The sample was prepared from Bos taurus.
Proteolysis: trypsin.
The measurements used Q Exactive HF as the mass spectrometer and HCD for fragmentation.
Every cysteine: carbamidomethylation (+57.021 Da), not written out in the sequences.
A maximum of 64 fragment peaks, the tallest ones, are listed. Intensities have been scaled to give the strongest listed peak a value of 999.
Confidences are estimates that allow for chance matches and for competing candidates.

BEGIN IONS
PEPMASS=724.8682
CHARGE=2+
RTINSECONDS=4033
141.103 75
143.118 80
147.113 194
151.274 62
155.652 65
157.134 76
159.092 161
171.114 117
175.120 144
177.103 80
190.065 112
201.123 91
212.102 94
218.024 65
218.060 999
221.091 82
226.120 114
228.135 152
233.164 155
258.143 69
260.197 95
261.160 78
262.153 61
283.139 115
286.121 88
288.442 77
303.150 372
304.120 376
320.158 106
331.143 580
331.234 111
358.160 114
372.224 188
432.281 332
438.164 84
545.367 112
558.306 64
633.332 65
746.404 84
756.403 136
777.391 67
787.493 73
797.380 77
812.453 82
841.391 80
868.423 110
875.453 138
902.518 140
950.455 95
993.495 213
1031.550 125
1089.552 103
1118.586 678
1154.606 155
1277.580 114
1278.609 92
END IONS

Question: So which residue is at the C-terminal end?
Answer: Residue: lysine (K).

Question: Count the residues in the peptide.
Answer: Length: 13 residues.

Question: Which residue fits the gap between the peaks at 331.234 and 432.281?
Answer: The spacing comes out at 101.047. That corresponds to threonine (T), residue mass 101.048.

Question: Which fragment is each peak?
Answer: {"y1+": 147.113, "y2+": 260.197, "y3+": 331.234, "y4+": 432.281, "y5+": 545.367, "y7+": 787.493, "y8+": 902.518, "y10+": 1118.586, "b2+": 218.060, "b3+": 331.143, "a2+": 190.065, "a3+": 303.150, "int GI-CO": 143.118, "int GI": 171.114, "int IS": 201.123, "int GIS": 258.143, "int DEL": 358.160}

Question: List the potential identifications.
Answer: CGISEDELITAIK [0.99]